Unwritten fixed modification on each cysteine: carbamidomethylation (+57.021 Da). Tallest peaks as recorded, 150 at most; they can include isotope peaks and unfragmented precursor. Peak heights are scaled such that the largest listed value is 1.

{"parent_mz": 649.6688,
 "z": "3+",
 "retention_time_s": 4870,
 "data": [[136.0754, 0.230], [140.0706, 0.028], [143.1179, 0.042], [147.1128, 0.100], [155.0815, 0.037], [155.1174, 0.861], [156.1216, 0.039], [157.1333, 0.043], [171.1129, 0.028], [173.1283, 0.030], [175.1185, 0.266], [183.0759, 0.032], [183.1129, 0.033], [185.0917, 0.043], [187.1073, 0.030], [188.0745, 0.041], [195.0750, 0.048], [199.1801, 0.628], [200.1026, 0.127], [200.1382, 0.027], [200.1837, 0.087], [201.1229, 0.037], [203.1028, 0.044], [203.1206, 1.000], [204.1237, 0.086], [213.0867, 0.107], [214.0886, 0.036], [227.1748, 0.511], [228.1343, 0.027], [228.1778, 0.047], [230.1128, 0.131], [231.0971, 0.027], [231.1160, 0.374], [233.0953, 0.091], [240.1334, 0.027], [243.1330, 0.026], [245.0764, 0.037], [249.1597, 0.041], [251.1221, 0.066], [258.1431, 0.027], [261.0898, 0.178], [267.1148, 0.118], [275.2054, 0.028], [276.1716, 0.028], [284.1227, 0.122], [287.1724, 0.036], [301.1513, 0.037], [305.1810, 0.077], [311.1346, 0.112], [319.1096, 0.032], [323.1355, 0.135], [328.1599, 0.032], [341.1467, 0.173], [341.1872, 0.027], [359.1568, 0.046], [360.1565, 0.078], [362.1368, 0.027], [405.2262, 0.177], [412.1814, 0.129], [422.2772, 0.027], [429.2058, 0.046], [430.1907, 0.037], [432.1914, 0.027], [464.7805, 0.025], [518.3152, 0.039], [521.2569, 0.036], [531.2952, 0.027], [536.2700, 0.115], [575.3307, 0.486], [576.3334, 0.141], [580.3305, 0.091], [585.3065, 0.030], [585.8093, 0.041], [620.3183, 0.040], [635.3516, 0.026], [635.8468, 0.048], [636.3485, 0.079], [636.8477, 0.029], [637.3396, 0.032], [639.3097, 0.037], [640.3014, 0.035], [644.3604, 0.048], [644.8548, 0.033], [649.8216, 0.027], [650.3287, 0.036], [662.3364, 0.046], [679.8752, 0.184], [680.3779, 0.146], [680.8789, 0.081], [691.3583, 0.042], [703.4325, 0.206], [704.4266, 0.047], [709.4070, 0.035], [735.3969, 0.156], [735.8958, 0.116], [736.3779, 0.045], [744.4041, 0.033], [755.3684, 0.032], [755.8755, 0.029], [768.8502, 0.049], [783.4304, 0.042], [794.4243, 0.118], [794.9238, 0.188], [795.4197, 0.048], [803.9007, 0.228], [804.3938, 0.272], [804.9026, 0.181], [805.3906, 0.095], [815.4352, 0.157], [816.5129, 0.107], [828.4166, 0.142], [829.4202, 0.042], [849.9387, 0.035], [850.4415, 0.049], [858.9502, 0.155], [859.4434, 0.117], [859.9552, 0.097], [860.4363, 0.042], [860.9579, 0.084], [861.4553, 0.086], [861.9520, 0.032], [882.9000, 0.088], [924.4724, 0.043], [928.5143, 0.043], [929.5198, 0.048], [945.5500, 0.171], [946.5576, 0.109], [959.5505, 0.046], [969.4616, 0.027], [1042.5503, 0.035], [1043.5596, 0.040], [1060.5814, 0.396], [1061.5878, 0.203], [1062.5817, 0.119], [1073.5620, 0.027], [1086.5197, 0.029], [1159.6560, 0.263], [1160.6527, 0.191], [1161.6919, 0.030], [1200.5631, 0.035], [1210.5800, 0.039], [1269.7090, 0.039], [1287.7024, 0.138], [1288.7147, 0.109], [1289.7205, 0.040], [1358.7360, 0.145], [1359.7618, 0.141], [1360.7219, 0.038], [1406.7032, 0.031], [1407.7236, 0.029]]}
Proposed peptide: VMETQAQVDELKGIMVR (90%)
Modifications: none | Elemental formula: C82H143N23O27S2 | Monoisotopic mass: 1945.9965 Da | Mass error: -6.1 ppm | Source protein: Vesicle-associated membrane protein 7 (VAMP7, P51809) | Precursor neutral mass: 1945.985 Da | Residues the ladder does not order: T4-Q5, M15-V16
Interpreted peaks: y1 +R 175.12, y3 +MV 405.23, y3^2 203.12, y4 +I 518.32, y5 +G 575.33, y6 +K 703.43, y7 +L 816.51, y8 +E 945.55, y9 +D 1060.58, y10 +V 1159.66, y10^2 580.33, y11 +Q 1287.70, y11^2 644.36, y12 +A 1358.74, y12^2 679.88, y14^2 +TQ 794.42, y15^2 +E 858.95, y16^2 +M 924.47, b2 +VM 231.12, b3 +E 360.16, y8-NH3 928.51, y9-H2O 1042.55, y9-NH3 1043.56, y11-H2O 1269.71, y11-H2O^2 635.35, y11-NH3^2 635.85, y13-NH3^2 735.40, y15-H2O^2 849.94, y15-NH3^2 850.44, b15-H2O^2 828.42, int(GI-CO) 143.12, int(GI) 171.11, int(QA) 200.10, int(QV-CO) 200.14, int(ET-CO) 203.10, int(ET-H2O) 213.09, int(QV) 228.13, int(TQ) 230.11, int(ET) 231.10, int(ME-CO) 233.10, int(EL) 243.13, int(DE) 245.08, int(ME) 261.09, int(TQA) 301.15, int(QAQ) 328.16, int(ETQ-H2O) 341.15, int(ETQ) 359.16, int(MET) 362.14, int(TQAQ) 429.21, int(ETQA) 430.19, int(ET-H2O) iso1 214.09, y5 iso1 576.33, y12^2 iso1 680.38, y12^2 iso2 680.88, y13-NH3^2 iso1 735.90, y14^2 iso1 794.92, y14^2 iso2 795.42, y8-NH3 iso1 929.52, y8 iso1 946.56, y9 iso1 1061.59, y9 iso2 1062.58, y10 iso1 1160.65, y11 iso1 1288.71, y11 iso2 1289.72

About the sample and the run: Origin (species): Homo sapiens. The sample: material: cultured cells; fraction: HILIC fraction 10. Digestion of the proteins employed trypsin. Frag. method: HCD.